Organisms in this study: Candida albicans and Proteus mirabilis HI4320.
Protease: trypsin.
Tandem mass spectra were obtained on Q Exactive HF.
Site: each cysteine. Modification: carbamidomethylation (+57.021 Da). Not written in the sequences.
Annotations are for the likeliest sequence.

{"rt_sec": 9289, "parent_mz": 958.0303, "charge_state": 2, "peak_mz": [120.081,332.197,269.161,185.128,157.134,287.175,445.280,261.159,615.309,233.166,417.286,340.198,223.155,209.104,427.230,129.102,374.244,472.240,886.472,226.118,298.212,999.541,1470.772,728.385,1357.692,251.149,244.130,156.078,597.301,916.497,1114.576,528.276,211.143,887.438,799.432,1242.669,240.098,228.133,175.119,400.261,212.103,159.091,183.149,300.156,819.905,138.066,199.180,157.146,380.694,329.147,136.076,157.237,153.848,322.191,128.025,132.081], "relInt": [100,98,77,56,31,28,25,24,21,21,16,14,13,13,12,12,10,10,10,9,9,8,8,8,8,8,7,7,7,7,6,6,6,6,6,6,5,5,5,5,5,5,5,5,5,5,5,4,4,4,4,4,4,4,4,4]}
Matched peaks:
120.081: immonium F
332.197: b3
269.161: y2
185.128: b2
157.134: a2
445.280: b4
261.159: int. LF
615.309: y6
233.166: int. LF-CO
417.286: a4
340.198: y3
209.104: int. AH
427.230: y4
374.244: int. LFL
472.240: int. LDKD
886.472: y9
999.541: y10
1470.772: y14
728.385: y7
1357.692: y13
251.149: y2-H2O
244.130: int. DK
597.301: y6-H2O
1114.576: y11
528.276: y5
799.432: y8
1242.669: y12
Possible peptides: {"ALFLLDKDLSALSTSAHI": 0.99}
Formula: C87H143N21O27 | Calculated mass: 1914.0462 Da | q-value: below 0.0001 | Source protein: Ferritin (ftnA, B4EVN1) | Protein positions: 150-167 | Taxon: Proteus mirabilis | Measured neutral mass: 1914.046 Da | Order not fixed by the main ion series: A1-L2, H17-I18